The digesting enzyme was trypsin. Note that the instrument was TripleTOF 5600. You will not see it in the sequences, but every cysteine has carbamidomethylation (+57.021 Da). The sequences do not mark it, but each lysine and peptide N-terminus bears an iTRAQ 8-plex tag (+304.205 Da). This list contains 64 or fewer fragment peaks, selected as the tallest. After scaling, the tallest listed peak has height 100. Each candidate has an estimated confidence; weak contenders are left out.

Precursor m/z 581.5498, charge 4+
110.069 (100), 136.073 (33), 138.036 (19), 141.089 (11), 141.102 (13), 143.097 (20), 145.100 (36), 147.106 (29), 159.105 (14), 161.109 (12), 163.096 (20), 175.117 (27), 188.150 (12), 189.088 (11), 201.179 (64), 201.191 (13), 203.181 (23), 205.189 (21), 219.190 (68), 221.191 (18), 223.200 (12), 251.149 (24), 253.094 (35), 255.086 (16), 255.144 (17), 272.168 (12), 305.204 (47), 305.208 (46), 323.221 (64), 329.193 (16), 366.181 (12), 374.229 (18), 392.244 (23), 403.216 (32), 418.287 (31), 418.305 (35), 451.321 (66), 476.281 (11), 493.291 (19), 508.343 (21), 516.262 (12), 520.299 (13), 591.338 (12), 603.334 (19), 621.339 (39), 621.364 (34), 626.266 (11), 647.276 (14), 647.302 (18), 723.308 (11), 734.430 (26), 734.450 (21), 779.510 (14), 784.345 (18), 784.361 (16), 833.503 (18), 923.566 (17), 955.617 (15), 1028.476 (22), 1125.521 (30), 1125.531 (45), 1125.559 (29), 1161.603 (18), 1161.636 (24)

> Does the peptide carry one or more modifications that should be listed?
No, nothing to report.

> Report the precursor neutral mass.
(m/z − 1.00728) × 4 = 2322.170 Da.

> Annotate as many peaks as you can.
175.117 -> y1 +R, 272.168 -> y2 +P, 403.216 -> y3 +M, 647.276 -> y5 +ED, 784.345 -> y6 +H, 1028.476 -> y8 +PF, 1125.521 -> y9 +P, 392.244 -> b1 +S, 493.291 -> b2 +T, 621.339 -> b3 +Q, 734.430 -> b4 +L, 833.503 -> b5 +V, 255.144 -> y2-NH3, 603.334 -> b3-H2O, 591.338 -> b8-NH3++, 723.308 -> int(PPFHED), 110.069 -> H immonium

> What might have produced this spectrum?
STQLVIHDPPFHEDMPR
Conf.: very high, 99%

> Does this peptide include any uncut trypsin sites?
Missed cleavages: none.